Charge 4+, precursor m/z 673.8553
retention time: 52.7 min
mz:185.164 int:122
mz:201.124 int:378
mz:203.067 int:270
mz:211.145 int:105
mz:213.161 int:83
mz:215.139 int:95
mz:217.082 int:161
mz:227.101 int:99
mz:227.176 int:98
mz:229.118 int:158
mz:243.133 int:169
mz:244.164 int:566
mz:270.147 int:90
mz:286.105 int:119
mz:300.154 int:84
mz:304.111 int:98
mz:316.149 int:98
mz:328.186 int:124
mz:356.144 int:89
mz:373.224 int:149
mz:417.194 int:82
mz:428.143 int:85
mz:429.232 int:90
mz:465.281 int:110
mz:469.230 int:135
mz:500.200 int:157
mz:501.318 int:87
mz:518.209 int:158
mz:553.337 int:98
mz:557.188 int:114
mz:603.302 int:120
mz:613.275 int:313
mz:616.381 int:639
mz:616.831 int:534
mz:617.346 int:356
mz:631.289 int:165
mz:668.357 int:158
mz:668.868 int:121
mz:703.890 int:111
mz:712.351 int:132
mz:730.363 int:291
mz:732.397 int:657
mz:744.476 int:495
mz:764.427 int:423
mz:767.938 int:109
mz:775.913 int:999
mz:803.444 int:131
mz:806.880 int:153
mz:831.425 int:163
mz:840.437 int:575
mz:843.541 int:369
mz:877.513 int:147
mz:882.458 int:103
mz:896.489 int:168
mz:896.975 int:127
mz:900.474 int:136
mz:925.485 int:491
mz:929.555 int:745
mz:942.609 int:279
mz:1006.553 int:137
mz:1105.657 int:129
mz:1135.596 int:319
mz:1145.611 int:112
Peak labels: 185.164 is internal-IV-CO | 201.124 is internal-TV | 203.067 is b2 | 213.161 is internal-IV | 215.139 is internal-LE-CO | 217.082 is internal-DT | 229.118 is internal-DI | 243.133 is internal-LE | 244.164 is y2 | 286.105 is b3-H2O | 300.154 is internal-GLE | 304.111 is b3 | 316.149 is internal-DTV | 328.186 is internal-VDI | 373.224 is internal-KPF | 429.232 is internal-TVDI | 500.200 is b5-H2O | 501.318 is y4-H2O | 518.209 is b5 | 553.337 is y9^2 | 613.275 is b6-H2O | 616.381 is y5 | 631.289 is b6 | 668.357 is y11^2 | 703.890 is y12^2 | 712.351 is b7-H2O | 730.363 is b7 | 732.397 is y13^2 | 744.476 is y6 | 775.913 is y14^2 | 831.425 is y15-H2O^2 | 840.437 is y15^2 | 843.541 is y7 | 882.458 is b9-H2O | 896.975 is y16^2 | 900.474 is b9 | 925.485 is y17^2 | 942.609 is y8 | 1105.657 is y9 | 1145.611 is y21^2
Best candidate: SDTVDIVLGLESGADDYVVKPFKPK
Posterior probability: 99%
Chemical formula: C122H194N28O40
Precursor error: -3.2 ppm
Bond coverage: 19 of 24
Protein: DNA-binding response regulator MtrA (RAM_41070, A0A9R0P5H1)
Species: Amycolatopsis mediterranei
Precursor neutral mass: 2691.392 Da

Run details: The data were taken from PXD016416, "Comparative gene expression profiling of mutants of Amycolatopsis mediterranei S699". The sample derives from Amycolatopsis mediterranei S699. Sample details: material: cells. The proteins had been digested by trypsin. What were the spectra measured on? Q Exactive.